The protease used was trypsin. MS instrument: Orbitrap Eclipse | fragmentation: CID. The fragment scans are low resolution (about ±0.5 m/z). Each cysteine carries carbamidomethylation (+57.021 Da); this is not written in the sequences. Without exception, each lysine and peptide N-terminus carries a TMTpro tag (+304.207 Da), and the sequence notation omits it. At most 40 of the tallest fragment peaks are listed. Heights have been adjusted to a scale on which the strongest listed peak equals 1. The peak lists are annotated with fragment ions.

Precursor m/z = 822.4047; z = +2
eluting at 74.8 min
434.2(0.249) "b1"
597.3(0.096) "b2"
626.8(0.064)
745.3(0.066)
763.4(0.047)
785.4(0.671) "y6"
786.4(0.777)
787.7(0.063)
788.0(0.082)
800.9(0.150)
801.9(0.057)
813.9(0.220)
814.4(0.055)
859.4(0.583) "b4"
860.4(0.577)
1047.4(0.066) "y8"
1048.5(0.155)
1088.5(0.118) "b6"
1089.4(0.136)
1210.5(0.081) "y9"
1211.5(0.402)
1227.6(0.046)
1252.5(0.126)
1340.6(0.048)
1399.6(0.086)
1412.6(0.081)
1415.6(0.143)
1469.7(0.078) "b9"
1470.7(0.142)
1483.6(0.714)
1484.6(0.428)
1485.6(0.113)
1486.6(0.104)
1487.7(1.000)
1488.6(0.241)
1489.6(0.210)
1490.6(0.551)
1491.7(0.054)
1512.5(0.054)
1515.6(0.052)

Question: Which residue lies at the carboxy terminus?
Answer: The residue is arginine (R).

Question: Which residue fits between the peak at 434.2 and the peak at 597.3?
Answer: The spacing comes out at 163.1. That corresponds to tyrosine (Y), residue mass 163.1.

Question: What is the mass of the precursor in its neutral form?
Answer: 1642.795 Da [(m/z − 1.00728) × 2].

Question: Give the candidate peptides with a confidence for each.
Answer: EYFDTQYFAR
Certainty: near certain
Alternative assignments: n/a

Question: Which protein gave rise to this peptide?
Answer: SnoaL-like domain-containing protein (KY5_6731, A0A291QJ47), residues 125 to 134.

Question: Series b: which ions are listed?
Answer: b1, b2, b4, b6 and b9.